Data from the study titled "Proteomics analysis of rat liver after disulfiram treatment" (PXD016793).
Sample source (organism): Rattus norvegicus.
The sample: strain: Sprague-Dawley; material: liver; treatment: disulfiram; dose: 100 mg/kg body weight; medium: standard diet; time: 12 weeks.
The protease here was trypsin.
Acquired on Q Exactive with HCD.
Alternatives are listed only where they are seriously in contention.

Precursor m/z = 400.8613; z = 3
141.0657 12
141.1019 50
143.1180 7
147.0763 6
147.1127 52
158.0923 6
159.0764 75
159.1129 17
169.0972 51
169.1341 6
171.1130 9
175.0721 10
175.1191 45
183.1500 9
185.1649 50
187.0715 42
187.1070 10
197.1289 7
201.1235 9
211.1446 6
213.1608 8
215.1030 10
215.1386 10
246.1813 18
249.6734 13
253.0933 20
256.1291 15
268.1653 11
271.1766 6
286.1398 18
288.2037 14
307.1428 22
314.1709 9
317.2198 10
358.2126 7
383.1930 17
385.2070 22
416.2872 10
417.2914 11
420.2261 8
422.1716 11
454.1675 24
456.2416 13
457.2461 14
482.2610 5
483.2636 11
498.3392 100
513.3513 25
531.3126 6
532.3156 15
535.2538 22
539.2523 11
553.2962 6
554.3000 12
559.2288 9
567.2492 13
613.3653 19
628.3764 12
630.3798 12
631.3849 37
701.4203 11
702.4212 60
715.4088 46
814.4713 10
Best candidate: DHSGGIVDIC(+57.02)K
ID confidence: probable, 90%
Modified residues: carbamidomethylation on C10
Formula: C49H81N15O18S
Precursor error: +1.3 ppm
Backbone bonds with an ion: 7 of 10
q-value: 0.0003
Source protein: Endoribonuclease LACTB2 (Lactb2, Q561R9)
Position in protein: 81-91
Residues whose order the peaks leave open: D1-H2, S3-G5
Peak labels: 147.1127 is y1; 253.0933 is b2; 307.1428 is y2; 420.2261 is y3; 454.1675 is b5; 535.2538 is y4; 567.2492 is b6
Likely co-fragmented peptide: LVSSVSDLPKR (3+), giving 175.1191 is y1; 213.1608 is b2; 513.3513 is y4; 628.3764 is y5; 715.4088 is y6; 814.4713 is y7